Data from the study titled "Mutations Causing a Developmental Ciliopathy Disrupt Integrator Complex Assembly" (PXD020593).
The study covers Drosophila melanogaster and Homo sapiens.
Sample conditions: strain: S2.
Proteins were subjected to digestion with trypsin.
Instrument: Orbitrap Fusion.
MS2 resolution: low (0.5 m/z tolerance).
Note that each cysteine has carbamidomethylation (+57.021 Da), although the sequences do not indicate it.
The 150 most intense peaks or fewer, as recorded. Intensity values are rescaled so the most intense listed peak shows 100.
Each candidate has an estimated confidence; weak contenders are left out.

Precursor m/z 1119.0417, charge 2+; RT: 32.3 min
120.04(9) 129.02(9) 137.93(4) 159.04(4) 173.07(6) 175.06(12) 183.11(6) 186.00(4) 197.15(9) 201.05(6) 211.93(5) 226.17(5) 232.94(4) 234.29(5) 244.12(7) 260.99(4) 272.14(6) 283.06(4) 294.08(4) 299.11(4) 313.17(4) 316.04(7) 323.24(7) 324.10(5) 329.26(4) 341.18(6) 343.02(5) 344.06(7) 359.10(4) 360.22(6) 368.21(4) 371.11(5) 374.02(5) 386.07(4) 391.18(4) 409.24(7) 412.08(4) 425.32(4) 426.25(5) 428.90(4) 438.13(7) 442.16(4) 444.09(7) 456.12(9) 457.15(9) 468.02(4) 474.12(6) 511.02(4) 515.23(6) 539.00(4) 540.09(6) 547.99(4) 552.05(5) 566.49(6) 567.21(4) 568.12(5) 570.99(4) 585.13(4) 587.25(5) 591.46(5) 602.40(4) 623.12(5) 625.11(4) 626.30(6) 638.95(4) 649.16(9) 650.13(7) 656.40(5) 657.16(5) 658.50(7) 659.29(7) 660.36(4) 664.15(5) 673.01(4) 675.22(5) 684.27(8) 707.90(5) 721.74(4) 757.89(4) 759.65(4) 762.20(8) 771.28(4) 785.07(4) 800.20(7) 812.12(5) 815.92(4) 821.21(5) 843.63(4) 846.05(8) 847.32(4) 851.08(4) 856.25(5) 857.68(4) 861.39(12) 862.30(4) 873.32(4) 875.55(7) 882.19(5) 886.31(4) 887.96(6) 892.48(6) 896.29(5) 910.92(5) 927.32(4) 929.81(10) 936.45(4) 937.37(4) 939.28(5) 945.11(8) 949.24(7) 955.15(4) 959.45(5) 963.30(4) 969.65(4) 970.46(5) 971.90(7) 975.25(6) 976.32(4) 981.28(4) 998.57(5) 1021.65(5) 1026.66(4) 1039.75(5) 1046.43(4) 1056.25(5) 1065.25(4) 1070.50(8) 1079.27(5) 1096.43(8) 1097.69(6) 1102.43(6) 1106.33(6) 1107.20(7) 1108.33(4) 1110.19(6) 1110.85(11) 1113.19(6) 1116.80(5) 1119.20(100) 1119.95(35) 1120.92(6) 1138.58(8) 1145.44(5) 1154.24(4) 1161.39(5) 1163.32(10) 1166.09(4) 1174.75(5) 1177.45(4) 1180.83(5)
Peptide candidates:
#1 KLVDEVFNNAMDVLTEEDR | very high
Mods: none; Formula: C95H153N25O35S; Theoretical neutral mass: 2236.0682 Da; Intensity explained: 11%; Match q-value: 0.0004
Peak assignments:
ion	m/z
y1	175.06
y7	861.39
y5	649.16
b4	456.12
Imm-F	120.04
y6	762.20
b6	684.27
y9	1107.20
b3	341.18
precursor-H2O^2+	1110.19
y7 isotope	862.30
y9 isotope	1108.33
b5	585.13
a3	313.17
y4	547.99